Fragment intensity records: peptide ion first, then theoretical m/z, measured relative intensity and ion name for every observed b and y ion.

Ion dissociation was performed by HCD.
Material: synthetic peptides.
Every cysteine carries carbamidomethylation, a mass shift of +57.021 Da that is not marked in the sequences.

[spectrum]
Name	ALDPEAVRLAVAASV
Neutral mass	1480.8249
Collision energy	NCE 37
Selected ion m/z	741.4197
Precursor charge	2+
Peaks
118.086:25% [y1]
185.128:56% [b2]
205.118:100% [y2]
276.155:9% [y3]
300.155:31% [b3]
347.193:3% [y4]
397.208:5% [b4]
426.732:16% [b8(2+)]
446.261:1% [y5]
483.274:3% [b9(2+)]
518.793:6% [b10(2+)]
526.251:2% [b5]
568.327:3% [b11(2+)]
597.288:3% [b6]
603.846:1% [b12(2+)]
649.359:2% [y13(2+)]
696.356:2% [b7]
786.483:10% [y8]
852.457:18% [b8]
885.552:9% [y9]
956.589:15% [y10]
965.541:4% [b9]
1036.579:15% [b10]
1085.631:8% [y11]
1135.647:12% [b11]
1182.684:50% [y12]
1206.684:9% [b12]
1277.721:8% [b13]
1297.711:10% [y13]
1364.753:1% [b14]

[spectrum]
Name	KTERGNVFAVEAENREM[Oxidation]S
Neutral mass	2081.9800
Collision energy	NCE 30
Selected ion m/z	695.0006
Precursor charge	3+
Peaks
106.050:4% [y1]
253.085:5% [y2]
343.683:4% [b6(2+)]
393.217:19% [b7(2+)]
426.679:2% [y7(2+)]
466.751:34% [b8(2+)]
491.201:4% [y8(2+)]
502.270:100% [b9(2+)]
515.294:3% [b4]
538.229:6% [y4]
540.735:2% [y9(2+)]
551.804:49% [b10(2+)]
616.325:25% [b11(2+)]
651.844:11% [b12(2+)]
652.272:21% [y5]
686.358:9% [b6]
716.365:2% [b13(2+)]
781.315:30% [y6]
785.426:18% [b7]
851.437:5% [b15(2+)]
852.352:66% [y7]
915.958:7% [b16(2+)]
932.495:15% [b8]
977.950:8% [y17(2+)]
981.394:67% [y8]
1003.532:40% [b9]
1080.463:22% [y9]
1102.600:11% [b10]
1151.500:14% [y10]
1231.643:3% [b11]

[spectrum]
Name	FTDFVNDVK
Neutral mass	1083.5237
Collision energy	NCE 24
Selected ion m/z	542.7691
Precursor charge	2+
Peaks
147.113:5% [y1]
246.181:15% [y2]
249.123:57% [b2]
361.208:3% [y3]
364.150:15% [b3]
418.711:1% [y7(2+)]
469.235:7% [y8(2+)]
475.251:16% [y4]
511.219:5% [b4]
574.320:22% [y5]
610.287:4% [b5]
721.388:23% [y6]
724.330:1% [b6]
836.415:100% [y7]
839.357:4% [b7]
937.463:28% [y8]

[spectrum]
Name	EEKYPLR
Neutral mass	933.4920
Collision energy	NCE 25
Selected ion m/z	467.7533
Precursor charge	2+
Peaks
175.119:13% [y1]
259.092:5% [b2]
288.203:3% [y2]
338.711:30% [y5(2+)]
385.256:100% [y3]
387.187:1% [b3]
403.232:13% [y6(2+)]
548.319:55% [y4]
550.251:7% [b4]
676.414:24% [y5]
760.388:3% [b6]

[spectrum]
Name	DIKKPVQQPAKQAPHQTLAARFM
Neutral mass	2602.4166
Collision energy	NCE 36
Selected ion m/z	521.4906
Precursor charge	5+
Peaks
150.058:8% [y1]
229.118:13% [b2]
297.127:5% [y2]
298.155:2% [y5(2+)]
354.697:2% [y6(2+)]
357.213:3% [b3]
405.248:3% [b7(2+)]
453.228:15% [y3]
454.602:2% [b12(3+)]
469.277:13% [b8(2+)]
478.281:4% [b13(3+)]
510.631:4% [b14(3+)]
517.803:2% [b9(2+)]
524.265:48% [y4]
537.779:10% [y9(2+)]
553.322:7% [b10(2+)]
556.318:19% [b15(3+)]
586.306:15% [y10(2+)]
595.302:100% [y5]
599.004:7% [b16(3+)]
617.369:6% [b11(2+)]
621.824:4% [y11(2+)]
632.687:8% [b17(3+)]
681.399:3% [b12(2+)]
685.854:3% [y12(2+)]
707.046:15% [y19(3+)]
708.386:30% [y6]
716.917:4% [b13(2+)]
749.744:2% [y20(3+)]
749.901:5% [y13(2+)]
785.420:3% [y14(2+)]
792.442:2% [y21(3+)]
809.434:30% [y7]
833.946:12% [y15(2+)]
937.492:10% [y8]
948.526:2% [b17(2+)]
1171.604:3% [y10]

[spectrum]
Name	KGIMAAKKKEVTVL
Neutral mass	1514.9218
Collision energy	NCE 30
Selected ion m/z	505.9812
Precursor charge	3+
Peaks
132.102:62% [y1]
186.124:4% [b2]
231.170:30% [y2]
299.208:7% [b3]
408.763:6% [y7(2+)]
430.248:7% [b4]
501.285:7% [b5]
572.323:7% [b6]
592.863:37% [b11(2+)]
643.387:86% [b12(2+)]
665.910:8% [y12(2+)]
692.921:100% [b13(2+)]
694.421:33% [y13(2+)]
700.417:8% [b7]
816.519:6% [y7]

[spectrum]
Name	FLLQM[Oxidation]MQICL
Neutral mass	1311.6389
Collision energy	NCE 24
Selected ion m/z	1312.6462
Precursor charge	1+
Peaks
649.338:10% [b5]
664.316:3% [y5]
780.378:21% [b6]
811.351:8% [y6]
908.437:47% [b7]
939.410:10% [y7]
1021.521:100% [b8]
1052.494:11% [y8]
1181.552:28% [b9]

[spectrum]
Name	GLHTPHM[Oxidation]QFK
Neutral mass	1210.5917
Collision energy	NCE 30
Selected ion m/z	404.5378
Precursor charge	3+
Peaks
147.113:50% [y1]
171.113:31% [b2]
294.181:20% [y2]
308.172:100% [b3]
322.169:60% [b6(2+)]
353.671:39% [y5(2+)]
395.687:15% [b7(2+)]
402.197:36% [y6(2+)]
409.219:18% [b4]
422.240:14% [y3]
452.721:39% [y7(2+)]
459.716:34% [b8(2+)]
506.272:14% [b5]
521.250:77% [y8(2+)]
533.250:11% [b9(2+)]
569.275:37% [y4]
643.331:11% [b6]
706.334:19% [y5]
803.387:52% [y6]
904.435:7% [y7]